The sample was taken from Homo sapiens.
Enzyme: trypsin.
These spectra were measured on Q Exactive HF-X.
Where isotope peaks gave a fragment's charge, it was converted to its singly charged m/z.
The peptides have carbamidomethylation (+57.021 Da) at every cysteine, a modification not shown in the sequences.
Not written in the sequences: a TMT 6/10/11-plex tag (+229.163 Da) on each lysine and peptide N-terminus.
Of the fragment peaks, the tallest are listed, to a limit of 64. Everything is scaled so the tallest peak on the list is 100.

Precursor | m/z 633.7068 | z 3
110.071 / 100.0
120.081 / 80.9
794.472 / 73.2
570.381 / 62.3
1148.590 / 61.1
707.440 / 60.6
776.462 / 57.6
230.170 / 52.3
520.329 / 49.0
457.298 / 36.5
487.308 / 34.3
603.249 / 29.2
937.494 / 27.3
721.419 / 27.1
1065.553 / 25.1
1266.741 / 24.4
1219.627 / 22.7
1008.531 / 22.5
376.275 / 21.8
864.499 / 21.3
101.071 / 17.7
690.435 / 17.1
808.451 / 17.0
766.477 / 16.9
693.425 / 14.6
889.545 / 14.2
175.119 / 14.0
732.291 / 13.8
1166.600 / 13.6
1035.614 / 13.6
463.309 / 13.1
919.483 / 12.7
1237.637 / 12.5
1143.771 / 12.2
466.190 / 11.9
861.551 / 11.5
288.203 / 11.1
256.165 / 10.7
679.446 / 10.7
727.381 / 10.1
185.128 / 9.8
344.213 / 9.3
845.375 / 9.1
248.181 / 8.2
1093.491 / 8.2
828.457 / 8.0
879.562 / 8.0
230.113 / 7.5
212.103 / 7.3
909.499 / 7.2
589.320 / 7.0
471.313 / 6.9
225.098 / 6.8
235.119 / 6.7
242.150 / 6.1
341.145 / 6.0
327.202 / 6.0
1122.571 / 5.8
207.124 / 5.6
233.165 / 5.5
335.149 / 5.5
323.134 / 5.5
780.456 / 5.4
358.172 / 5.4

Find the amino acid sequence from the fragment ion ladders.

The 3+ precursor ion, m/z 633.7068, has neutral mass 1898.099 Da.

y series, C-terminal residue first, counted from water plus a proton (19.018):
y1 376.275: +357.257 = K(+229.16)
y2 463.309: +87.034 = S
y3 520.329: +57.020 = G
y5 690.435: +170.106 = maybe A + V, or G + L/I; order not shown
y7 864.499: +174.064 = tentatively S + S
The gap from the last y ion to the whole peptide (MH+) is 1034.61, which corresponds to an unread stretch

b fragments, read from the N-terminus, starting with one proton (1.007):
b1 344.213: +343.206 = N with the terminal +229.16
b2 457.298: +113.085 = L/I
b3 570.381: +113.083 = L/I
b4 707.440: +137.059 = H
b5 794.472: +87.032 = S
b7 1035.614: +241.142 = maybe L/I + Q; order not shown

What the steps support is NLLHS(241.142 Da)(174.064 Da)(170.106 Da)GSK; they leave the rest open. Mass does not tell L from I, so L stands for either.

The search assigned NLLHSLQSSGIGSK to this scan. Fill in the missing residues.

241.142 = LQ (calculated 241.143)
174.064 = SS (calculated 174.064)
170.106 = GI (calculated 170.106)
The whole peptide comes to 1898.099 Da, against 1898.099 measured.

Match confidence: secure, 99%
Annotated peaks:
376.275	y1
463.309	y2
520.329	y3
690.435	y5
864.499	y7
344.213	b1
457.298	b2
570.381	b3
707.440	b4
794.472	b5
1035.614	b7
776.462	b5-H2O
889.545	b6-H2O
679.446	a4
766.477	a5
225.098	HS internal
242.150	LQ internal
101.071	imm(Q)
110.071	imm(H)
230.170	intact tag